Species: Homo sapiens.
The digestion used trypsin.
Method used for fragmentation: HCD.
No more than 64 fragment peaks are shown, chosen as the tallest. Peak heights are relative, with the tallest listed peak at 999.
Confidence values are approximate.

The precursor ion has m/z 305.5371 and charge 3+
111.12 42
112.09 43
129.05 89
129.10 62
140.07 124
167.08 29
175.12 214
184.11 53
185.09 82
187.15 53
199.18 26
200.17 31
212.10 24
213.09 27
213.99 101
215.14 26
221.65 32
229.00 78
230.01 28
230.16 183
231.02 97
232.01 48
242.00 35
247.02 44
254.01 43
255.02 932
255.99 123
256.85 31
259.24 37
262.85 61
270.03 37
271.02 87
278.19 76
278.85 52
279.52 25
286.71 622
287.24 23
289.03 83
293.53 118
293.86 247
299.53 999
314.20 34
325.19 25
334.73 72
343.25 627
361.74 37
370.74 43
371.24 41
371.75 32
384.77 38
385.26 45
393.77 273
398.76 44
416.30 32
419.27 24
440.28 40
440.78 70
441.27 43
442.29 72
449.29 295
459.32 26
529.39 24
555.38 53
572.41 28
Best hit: QTLLKRR 0.99
Mass error: +8.0 ppm | Matched intensity: 51% | Protein: Cilia- and flagella-associated protein 36 (CFAP36, Q96G28) | Organism: Homo sapiens | Observed mass: 913.589 Da
Fragment assignments:
immonium R-NH3	112.09
y1	175.12
TL-CO internal	187.15
b2-H2O	212.10
b2-NH3	213.09
TL internal	215.14
y3-NH3²⁺	221.65
y3²⁺	230.16
y6³⁺	262.85
y4-NH3²⁺	278.19
y4²⁺	286.71
p-H2O³⁺	299.53
y2-NH3	314.20
b3-H2O	325.19
y5-NH3²⁺	334.73
y5²⁺	343.25
b6-H2O²⁺	361.74
b6²⁺	370.74
y6-H2O²⁺	384.77
y6²⁺	393.77
y3-NH3	442.29
y3	459.32
y4-NH3	555.38
y4	572.41